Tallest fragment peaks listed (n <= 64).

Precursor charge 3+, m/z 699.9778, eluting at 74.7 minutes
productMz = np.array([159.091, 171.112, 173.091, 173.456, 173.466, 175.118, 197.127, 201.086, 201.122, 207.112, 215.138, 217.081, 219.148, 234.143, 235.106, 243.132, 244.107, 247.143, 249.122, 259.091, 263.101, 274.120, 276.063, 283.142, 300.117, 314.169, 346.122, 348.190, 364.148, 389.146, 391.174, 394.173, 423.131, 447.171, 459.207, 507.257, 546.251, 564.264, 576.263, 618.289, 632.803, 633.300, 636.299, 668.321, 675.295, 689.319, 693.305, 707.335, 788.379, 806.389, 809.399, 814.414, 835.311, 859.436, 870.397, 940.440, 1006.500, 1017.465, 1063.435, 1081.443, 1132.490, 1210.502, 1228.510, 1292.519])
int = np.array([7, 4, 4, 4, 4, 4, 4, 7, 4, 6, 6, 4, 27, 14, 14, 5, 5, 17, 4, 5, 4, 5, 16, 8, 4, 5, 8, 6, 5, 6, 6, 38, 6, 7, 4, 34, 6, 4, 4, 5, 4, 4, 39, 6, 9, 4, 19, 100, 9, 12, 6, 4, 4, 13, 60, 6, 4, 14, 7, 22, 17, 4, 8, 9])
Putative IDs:
#1 VFTSEELC[+57.0215]DFYAELC[+57.0215]SK	0.99
Modified residues: carbamidomethylation on C8 and carbamidomethylation on C15
Formula: C92H136N20O32S2
Monoisotopic mass: 2096.9071 Da
Explained intensity: 85%
Order not shown by the fragments: V1-F2, S4-E5, S16-K17
Fragment annotation: 173.091 = int AE-CO, 201.086 = int AE, 207.112 = int YA-CO, 215.138 = int EL-CO, 217.081 = int SE, 219.148 = a_2, 234.143 = y_2, 235.106 = int YA, 243.132 = int EL, 247.143 = b_2, 249.122 = int FT, 259.091 = int EE, 263.101 = int DF, 274.120 = int LC[+57.0215], 276.063 = int C[+57.0215]D, 314.169 = int AEL, 346.122 = int SEE, 348.190 = b_3, 364.148 = int YAE, 389.146 = int LC[+57.0215]D, 394.173 = y_3, 423.131 = int C[+57.0215]DF, 447.171 = int TSEE, 459.207 = int SEEL, 507.257 = y_4, 546.251 = b_5-H2O, 564.264 = b_5, 618.289 = y_5-H2O, 636.299 = y_5, 675.295 = b_6-H2O, 689.319 = y_6-H2O, 693.305 = b_6, 707.335 = y_6, 788.379 = b_7-H2O, 806.389 = b_7, 870.397 = y_7, 1017.465 = y_8, 1063.435 = b_9-H2O, 1081.443 = b_9, 1132.490 = y_9, 1210.502 = b_10-H2O, 1228.510 = b_10, 1292.519 = y_10

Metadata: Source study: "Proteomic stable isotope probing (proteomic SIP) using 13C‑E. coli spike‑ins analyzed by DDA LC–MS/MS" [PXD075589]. Sample details: organism: mouse gut microbiome with Escherichia coli spike-in; material: feces peptides spiked with E. coli peptides; treatment: 13C-labeled E. coli peptide spike-in; dose: 50 atom% 13C. The digestion used trypsin. Instrument: Orbitrap Fusion, HCD.